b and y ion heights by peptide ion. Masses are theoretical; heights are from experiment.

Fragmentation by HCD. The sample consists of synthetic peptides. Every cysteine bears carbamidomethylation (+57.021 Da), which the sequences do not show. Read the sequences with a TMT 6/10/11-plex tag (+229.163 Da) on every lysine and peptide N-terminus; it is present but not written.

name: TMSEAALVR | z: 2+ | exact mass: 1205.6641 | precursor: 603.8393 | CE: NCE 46
peak_mz | Intensity | Ion
:--- | :--- | :---
175.119 | 100 | y1
274.187 | 11 | y2
331.218 | 25 | b1
387.271 | 6 | y3
458.309 | 7 | y4
462.258 | 19 | b2
529.346 | 27 | y5
549.290 | 20 | b3
658.388 | 4 | y6
678.333 | 89 | b4
745.420 | 8 | y7
749.370 | 88 | b5
820.407 | 50 | b6
876.461 | 8 | y8
933.491 | 6 | b7

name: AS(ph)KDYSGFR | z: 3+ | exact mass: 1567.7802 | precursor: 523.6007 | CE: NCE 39
peak_mz | Intensity | Ion
:--- | :--- | :---
175.119 | 80 | y1
301.207 | 25 | b1
322.187 | 4 | y2
379.209 | 11 | y3
466.241 | 12 | y4
470.749 | 23 | b4²⁺
551.298 | 24 | y7²⁺
624.307 | 6 | b7²⁺
629.304 | 100 | y5
744.331 | 13 | y6

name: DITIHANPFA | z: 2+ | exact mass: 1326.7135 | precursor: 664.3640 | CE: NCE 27
peak_mz | Intensity | Ion
:--- | :--- | :---
237.123 | 5 | y2
334.176 | 49 | y3
345.197 | 2 | b1
405.240 | 17 | b5²⁺
440.758 | 20 | b6²⁺
448.219 | 9 | y4
458.281 | 1 | b2
497.780 | 100 | b7²⁺
519.256 | 1 | y5
546.306 | 26 | b8²⁺
559.329 | 6 | b3
619.840 | 26 | b9²⁺
672.413 | 19 | b4
809.472 | 15 | b5
880.509 | 17 | b6
994.552 | 32 | b7

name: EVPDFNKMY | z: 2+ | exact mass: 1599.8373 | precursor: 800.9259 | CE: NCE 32
peak_mz | Intensity | Ion
:--- | :--- | :---
359.213 | 99 | b1
458.281 | 100 | b2
555.334 | 3 | b3
572.289 | 5 | y7²⁺
621.823 | 4 | y8²⁺
644.869 | 28 | b7²⁺
670.361 | 53 | b4
710.389 | 30 | b8²⁺
784.422 | 13 | y4
817.429 | 7 | b5
931.491 | 52 | y5
1046.518 | 6 | y6
1143.571 | 95 | y7
1242.639 | 18 | y8

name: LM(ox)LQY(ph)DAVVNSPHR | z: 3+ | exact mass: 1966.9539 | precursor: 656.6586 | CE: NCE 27
peak_mz | Intensity | Ion
:--- | :--- | :---
175.119 | 19 | y1
305.656 | 6 | y5²⁺
312.178 | 3 | y2
343.254 | 6 | b1
355.191 | 27 | y6²⁺
404.725 | 13 | y7²⁺
409.231 | 27 | y3
440.243 | 8 | y8²⁺
490.290 | 16 | b2
496.263 | 22 | y4
603.374 | 19 | b3
610.306 | 92 | y5
709.374 | 100 | y6
731.432 | 37 | b4
808.442 | 29 | y7
879.480 | 10 | y8
897.428 | 8 | b13²⁺
974.462 | 4 | b5
994.506 | 12 | y9
1089.489 | 13 | b6
1160.526 | 39 | b7
1237.536 | 7 | y10
1259.594 | 18 | b8

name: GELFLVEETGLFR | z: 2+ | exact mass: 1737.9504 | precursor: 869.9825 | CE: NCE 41
peak_mz | Intensity | Ion
:--- | :--- | :---
175.119 | 65 | y1
287.192 | 26 | b1
322.187 | 11 | y2
416.234 | 99 | b2
435.271 | 5 | y3
492.293 | 15 | y4
529.318 | 65 | b3
593.341 | 42 | y5
676.387 | 100 | b4
722.383 | 28 | y6
789.471 | 89 | b5
851.426 | 12 | y7
888.539 | 39 | b6
950.494 | 17 | y8
1017.582 | 19 | b7
1063.578 | 15 | y9
1146.624 | 8 | b8
1210.647 | 15 | y10
1247.672 | 2 | b9
1304.694 | 5 | b10
1323.731 | 11 | y11
1417.778 | 1 | b11
1452.773 | 3 | y12

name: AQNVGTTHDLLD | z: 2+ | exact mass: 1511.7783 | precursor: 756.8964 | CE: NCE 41
peak_mz | Intensity | Ion
:--- | :--- | :---
247.129 | 3 | y2
301.207 | 18 | b1
429.266 | 26 | b2
519.780 | 11 | b8²⁺
543.309 | 85 | b3
577.294 | 100 | b9²⁺
612.299 | 3 | y5
633.836 | 3 | b10²⁺
642.377 | 59 | b4
699.399 | 66 | b5
800.446 | 74 | b6
901.494 | 77 | b7
1038.553 | 1 | b8

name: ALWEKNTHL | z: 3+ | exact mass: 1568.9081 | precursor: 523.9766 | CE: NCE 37
peak_mz | Intensity | Ion
:--- | :--- | :---
132.102 | 2 | y1
269.161 | 46 | y2
301.207 | 19 | b1
370.208 | 6 | y3
414.291 | 39 | b2
421.258 | 2 | y5²⁺
484.251 | 2 | y4
543.839 | 63 | b5²⁺
600.371 | 33 | b3
600.861 | 100 | b6²⁺
635.361 | 2 | y8²⁺
651.385 | 77 | b7²⁺
719.914 | 2 | b8²⁺
729.413 | 10 | b4
841.509 | 1 | y5
970.552 | 1 | y6

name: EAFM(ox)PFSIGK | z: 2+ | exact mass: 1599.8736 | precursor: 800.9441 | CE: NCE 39
peak_mz | Intensity | Ion
:--- | :--- | :---
359.213 | 98 | b1
376.276 | 37 | y1
430.250 | 97 | b2
433.297 | 91 | y2
439.271 | 3 | y6²⁺
546.381 | 30 | y3
577.318 | 100 | b3
633.413 | 36 | y4
724.354 | 15 | b4
780.482 | 9 | y5
877.534 | 73 | y6
968.475 | 2 | b6
1024.570 | 2 | y7
1055.507 | 2 | b7
1168.591 | 1 | b8
1171.638 | 1 | y8
1225.612 | 1 | b9

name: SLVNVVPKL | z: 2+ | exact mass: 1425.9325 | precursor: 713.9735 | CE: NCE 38
peak_mz | Intensity | Ion
:--- | :--- | :---
317.202 | 21 | b1
430.286 | 30 | b2
489.360 | 4 | y2
499.334 | 1 | y7²⁺
529.355 | 22 | b3
586.413 | 100 | y3
643.398 | 33 | b4
648.426 | 11 | b8²⁺
685.481 | 19 | y4
742.466 | 37 | b5
784.549 | 4 | y5
841.534 | 34 | b6
898.592 | 9 | y6
997.661 | 4 | y7
1110.745 | 2 | y8

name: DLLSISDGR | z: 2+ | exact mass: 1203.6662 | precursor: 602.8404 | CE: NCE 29
peak_mz | Intensity | Ion
:--- | :--- | :---
175.119 | 4 | y1
232.140 | 100 | y2
345.197 | 10 | b1
434.199 | 2 | y4
458.281 | 6 | b2
571.365 | 12 | b3
634.315 | 6 | y6
658.397 | 10 | b4
747.400 | 4 | y7
771.481 | 8 | b5
858.513 | 5 | b6
860.484 | 9 | y8
973.540 | 78 | b7
1030.562 | 4 | b8

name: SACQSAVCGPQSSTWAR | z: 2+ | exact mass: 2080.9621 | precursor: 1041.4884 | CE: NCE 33
peak_mz | Intensity | Ion
:--- | :--- | :---
175.119 | 85 | y1
246.156 | 9 | y2
317.202 | 64 | b1
388.239 | 51 | b2
432.235 | 14 | y3
533.283 | 11 | y4
548.270 | 44 | b3
620.315 | 17 | y5
676.329 | 44 | b4
707.347 | 20 | y6
763.361 | 76 | b5
834.398 | 100 | b6
835.406 | 24 | y7
932.458 | 37 | y8
933.466 | 99 | b7
989.480 | 52 | y9
1093.497 | 48 | b8
1149.511 | 82 | y10
1150.518 | 68 | b9
1248.579 | 49 | y11
1319.616 | 46 | y12
1375.630 | 14 | b11
1406.648 | 48 | y13
1534.707 | 18 | y14
1694.737 | 23 | y15
1765.774 | 14 | y16
1907.858 | 11 | b16

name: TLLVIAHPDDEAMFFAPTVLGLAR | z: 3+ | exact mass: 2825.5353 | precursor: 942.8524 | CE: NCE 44
peak_mz | Intensity | Ion
:--- | :--- | :---
175.119 | 16 | y1
246.156 | 3 | y2
331.218 | 22 | b1
359.240 | 1 | y3
365.235 | 1 | y7²⁺
444.302 | 43 | b2
489.321 | 3 | b7²⁺
557.386 | 89 | b3
595.361 | 2 | b9²⁺
652.874 | 8 | b10²⁺
656.454 | 100 | b4
717.396 | 9 | b11²⁺
729.462 | 3 | y7
752.914 | 7 | b12²⁺
769.539 | 53 | b5
818.434 | 2 | b13²⁺
826.515 | 19 | y8
840.576 | 41 | b6
897.552 | 12 | y9
977.635 | 5 | b7
1044.620 | 13 | y10
1191.688 | 9 | y11
1322.729 | 7 | y12
1393.766 | 6 | y13
1522.809 | 3 | y14
1637.836 | 2 | y15
1849.915 | 3 | y17